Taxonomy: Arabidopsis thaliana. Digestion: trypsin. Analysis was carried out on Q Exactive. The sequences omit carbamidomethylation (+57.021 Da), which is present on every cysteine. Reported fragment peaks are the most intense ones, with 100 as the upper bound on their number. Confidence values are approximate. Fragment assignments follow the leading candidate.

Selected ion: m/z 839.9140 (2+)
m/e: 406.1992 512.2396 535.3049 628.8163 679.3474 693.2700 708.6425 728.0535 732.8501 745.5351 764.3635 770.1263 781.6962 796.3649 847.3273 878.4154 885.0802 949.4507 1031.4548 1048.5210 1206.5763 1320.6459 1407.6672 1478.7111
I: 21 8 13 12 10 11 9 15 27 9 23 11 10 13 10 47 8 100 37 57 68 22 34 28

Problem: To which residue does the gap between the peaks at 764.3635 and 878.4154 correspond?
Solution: The separation is 114.0519, consistent with asparagine (N) at residue mass 114.0429.

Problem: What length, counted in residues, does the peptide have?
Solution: 17 amino acid residues.

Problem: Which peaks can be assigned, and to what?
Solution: 512.24 [b6-H2O], 535.30 [y4], 764.36 [y7], 878.42 [y8], 949.45 [y9], 1048.52 [y10], 1206.58 [y12], 1320.65 [y13], 1407.67 [y14], 1478.71 [y15]

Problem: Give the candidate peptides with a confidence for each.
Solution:
1. TVASNGTVANGGDNVFR (99%)

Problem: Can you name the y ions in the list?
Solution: y4, y7, y8, y9, y10, y12, y13, y14 and y15.

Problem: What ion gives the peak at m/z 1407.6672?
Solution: Identity of m/z 1407.6672: y14 - the last 14 residues (SNGTVANGGDNVFR), charge 1+.

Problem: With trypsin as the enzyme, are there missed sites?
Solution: No site was missed.

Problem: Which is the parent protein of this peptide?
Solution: At1g70770 (F15H11.2, Q9S791), residues 48 to 64 (shared; other genes: 2).